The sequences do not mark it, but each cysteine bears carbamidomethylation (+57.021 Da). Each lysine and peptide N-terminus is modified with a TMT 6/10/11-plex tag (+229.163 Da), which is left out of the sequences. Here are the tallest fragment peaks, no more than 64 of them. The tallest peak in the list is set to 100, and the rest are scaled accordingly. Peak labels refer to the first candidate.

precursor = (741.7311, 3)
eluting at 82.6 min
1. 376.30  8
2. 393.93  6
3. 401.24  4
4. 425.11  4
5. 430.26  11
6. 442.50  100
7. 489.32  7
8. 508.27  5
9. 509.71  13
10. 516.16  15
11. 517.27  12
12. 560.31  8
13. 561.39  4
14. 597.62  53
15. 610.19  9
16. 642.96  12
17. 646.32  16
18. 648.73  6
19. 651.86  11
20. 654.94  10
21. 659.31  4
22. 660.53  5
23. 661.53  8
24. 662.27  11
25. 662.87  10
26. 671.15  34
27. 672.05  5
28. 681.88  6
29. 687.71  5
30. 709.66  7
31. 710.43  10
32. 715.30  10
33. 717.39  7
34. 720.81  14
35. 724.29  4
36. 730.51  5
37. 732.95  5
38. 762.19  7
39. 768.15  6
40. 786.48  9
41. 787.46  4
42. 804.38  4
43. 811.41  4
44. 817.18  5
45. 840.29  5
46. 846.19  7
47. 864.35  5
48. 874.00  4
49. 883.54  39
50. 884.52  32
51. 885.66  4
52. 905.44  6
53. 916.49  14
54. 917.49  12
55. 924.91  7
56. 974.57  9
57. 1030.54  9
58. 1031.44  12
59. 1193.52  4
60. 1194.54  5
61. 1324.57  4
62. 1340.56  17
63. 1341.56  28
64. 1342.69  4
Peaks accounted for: {"y1": 376.30, "y5^2": 393.93, "y6^2": 442.50, "y2": 489.32, "b8^2 or y7^2": 516.16, "b3 or y3": 560.31, "y8^2 or b9^2": 597.62, "b4": 659.31, "b10-H2O^2 or b10-NH3^2": 662.27, "b10^2": 671.15, "b11-H2O^2": 710.43, "y5": 786.48, "y5+i": 787.46, "y6": 883.54, "b7": 916.49, "y7 or b8": 1030.54, "b10": 1340.56}
ID: DSQVGTVNYM(+15.99)PPEAIK
Match confidence: very strong, 99%
Other contenders: n/a
Modified residues: oxidation on M10 | Formula: C92[13C]8H161N21[15N]2O31S | Theoretical neutral mass: 2222.1659 Da | Mass error: +2.5 ppm | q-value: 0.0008 | Protein: Dual specificity protein kinase TTK (TTK, P33981) | Residues: 681-696

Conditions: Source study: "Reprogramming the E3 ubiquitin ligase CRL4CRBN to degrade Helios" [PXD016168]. Sample species: Homo sapiens. Conditions of this sample: run type: fraction series; strain: Jurkat; material: cells; health: T-cell acute lymphoblastic leukemia cell line; time: 4 hours; tmt channels: vehicle (DMSO) x3, ALV1 1 µM, ALV2 1 µM; fraction: 4. The protease used was trypsin. Fragmentation: CID; instrument: Orbitrap Fusion Lumos. Expect fragment mass errors of up to 0.5 m/z.